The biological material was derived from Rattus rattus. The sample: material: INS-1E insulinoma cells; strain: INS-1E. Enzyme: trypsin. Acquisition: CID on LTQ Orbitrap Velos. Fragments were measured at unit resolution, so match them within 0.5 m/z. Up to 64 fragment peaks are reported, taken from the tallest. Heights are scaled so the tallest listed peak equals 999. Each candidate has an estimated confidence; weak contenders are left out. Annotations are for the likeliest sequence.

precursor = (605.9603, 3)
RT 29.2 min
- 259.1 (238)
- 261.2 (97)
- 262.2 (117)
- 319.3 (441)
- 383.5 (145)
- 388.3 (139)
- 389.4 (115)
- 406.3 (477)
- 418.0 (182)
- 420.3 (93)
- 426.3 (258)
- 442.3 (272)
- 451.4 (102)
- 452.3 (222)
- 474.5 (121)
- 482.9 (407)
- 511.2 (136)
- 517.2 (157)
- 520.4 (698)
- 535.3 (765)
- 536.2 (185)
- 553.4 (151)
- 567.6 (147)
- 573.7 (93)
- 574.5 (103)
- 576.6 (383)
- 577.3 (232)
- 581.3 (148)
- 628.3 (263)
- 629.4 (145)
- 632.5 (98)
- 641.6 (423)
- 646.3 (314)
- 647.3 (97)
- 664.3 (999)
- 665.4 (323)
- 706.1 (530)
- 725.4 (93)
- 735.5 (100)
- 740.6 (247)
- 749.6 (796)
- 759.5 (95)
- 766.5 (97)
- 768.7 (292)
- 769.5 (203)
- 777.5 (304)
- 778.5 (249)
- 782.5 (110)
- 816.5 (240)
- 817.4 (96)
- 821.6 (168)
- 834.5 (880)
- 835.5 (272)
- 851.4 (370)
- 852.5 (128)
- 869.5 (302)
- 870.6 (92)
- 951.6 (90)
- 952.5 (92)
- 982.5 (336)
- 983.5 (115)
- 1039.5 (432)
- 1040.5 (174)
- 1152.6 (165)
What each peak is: y2 (262.2); y3 (319.3); y4 (406.3); y5 (535.3); y6 (664.3); y7 (777.5); y8 (834.5); y8²⁺ (418.0); y9²⁺ (474.5); b1 (452.3); b2 (581.3); b4 (725.4); b5 (782.5); b6 (869.5); b7 (982.5); b8 (1039.5); b8²⁺ (520.4); b9 (1152.6); b9²⁺ (576.6); b10²⁺ (641.6); b11²⁺ (706.1); b12²⁺ (749.6); b14²⁺ (821.6); y4-H2O (388.3); y8-H2O (816.5); b7-H2O²⁺ (482.9); b10-H2O²⁺ (632.5); b12-H2O²⁺ (740.6); a2 (553.4); y5+i (536.2); y6+i (665.4); y8-H2O+i (817.4); y8+i (835.5); b6+i (870.6); b7+i (983.5); b8+i (1040.5)
Sequence: (itraq8)-M(ox)EGSGSLGLEESGSR, probability 0.99
Molecular formula: C65[13C]7H122N21[15N]O30S
Backbone bonds with an ion: 13 of 14
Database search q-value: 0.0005
From protein: Nuclear inhibitor of protein phosphatase 1 (Ppp1r8, A0A0G2JWS4)
Protein positions: 238-252
Residues the ladder does not order: G3-S4